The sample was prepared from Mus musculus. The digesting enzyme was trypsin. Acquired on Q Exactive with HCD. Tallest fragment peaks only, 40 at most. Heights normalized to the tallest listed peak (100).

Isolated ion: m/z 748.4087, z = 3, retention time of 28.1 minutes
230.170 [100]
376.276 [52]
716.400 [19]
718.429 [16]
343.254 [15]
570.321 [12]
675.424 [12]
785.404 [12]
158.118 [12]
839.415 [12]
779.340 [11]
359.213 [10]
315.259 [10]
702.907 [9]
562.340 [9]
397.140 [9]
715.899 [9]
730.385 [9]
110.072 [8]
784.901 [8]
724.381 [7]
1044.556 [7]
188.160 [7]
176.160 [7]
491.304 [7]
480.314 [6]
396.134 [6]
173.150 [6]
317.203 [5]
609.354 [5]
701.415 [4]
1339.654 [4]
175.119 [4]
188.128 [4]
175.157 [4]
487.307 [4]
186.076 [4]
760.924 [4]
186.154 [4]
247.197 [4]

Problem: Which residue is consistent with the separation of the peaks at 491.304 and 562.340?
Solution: The difference is 71.036, which corresponds to alanine (A), residue mass 71.037.

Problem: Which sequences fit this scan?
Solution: (tmt)-LHEDDK(tmt)EQDIADK(tmt)
ID confidence: 99%
Lower-ranked matches: nothing close

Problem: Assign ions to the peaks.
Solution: 110.072 H immonium; 230.170 intact tag; 315.259 a1; 343.254 b1; 376.276 y1; 480.314 b2; 491.304 y2; 562.340 y3; 609.354 b3; 675.424 y4; 702.907 y8^2; 724.381 b4; 784.901 b9^2; 785.404 b9^2 isotope; 839.415 b5

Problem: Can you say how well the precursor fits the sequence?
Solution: Against the calculated m/z of 748.4089, the error is -0.3 ppm.

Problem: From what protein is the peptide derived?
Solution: Solute carrier family 12 member 2 (Slc12a2, P55012), residues 1106 to 1118.

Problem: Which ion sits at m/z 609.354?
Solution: mz=609.354; ion=b3; description=the first 3 residues (LHE), charge 1+